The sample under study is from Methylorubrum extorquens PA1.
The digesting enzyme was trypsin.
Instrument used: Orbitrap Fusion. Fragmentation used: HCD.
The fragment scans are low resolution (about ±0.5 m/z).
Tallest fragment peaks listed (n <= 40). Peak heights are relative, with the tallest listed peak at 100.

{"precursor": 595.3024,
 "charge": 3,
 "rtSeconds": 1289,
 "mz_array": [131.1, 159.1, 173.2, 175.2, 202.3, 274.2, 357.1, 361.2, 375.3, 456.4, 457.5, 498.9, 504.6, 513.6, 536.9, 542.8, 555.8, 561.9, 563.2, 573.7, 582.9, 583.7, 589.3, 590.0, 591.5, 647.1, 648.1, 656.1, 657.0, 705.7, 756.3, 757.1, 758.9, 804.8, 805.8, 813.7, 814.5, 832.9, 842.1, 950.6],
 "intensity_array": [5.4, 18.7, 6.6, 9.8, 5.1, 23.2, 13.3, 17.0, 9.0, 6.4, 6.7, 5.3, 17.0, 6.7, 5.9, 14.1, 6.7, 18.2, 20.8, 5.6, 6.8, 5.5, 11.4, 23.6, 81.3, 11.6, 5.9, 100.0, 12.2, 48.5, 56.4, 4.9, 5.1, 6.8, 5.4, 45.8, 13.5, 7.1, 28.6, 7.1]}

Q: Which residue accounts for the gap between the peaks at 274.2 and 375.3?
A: The interval measures 101.1 and matches threonine (T), residue mass 101.0.

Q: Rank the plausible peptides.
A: TGDTVEGPIRGPKDGER (prob. 99%)

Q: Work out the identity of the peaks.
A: 131.1 = a2 | 159.1 = b2 | 175.2 = y1 | 274.2 = b3 | 357.1 = b4-H2O | 361.2 = y3 | 375.3 = b4 | 561.9 = y16^3 | 563.2 = y10^2 | 589.3 = precursor-H2O^3 | 591.5 = y11^2 | 647.1 = y12-H2O^2 | 656.1 = y12^2 | 705.7 = y13^2 | 756.3 = y14^2 | 813.7 = y15^2 | 842.1 = y16^2

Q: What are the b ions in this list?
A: b2, b3 and b4.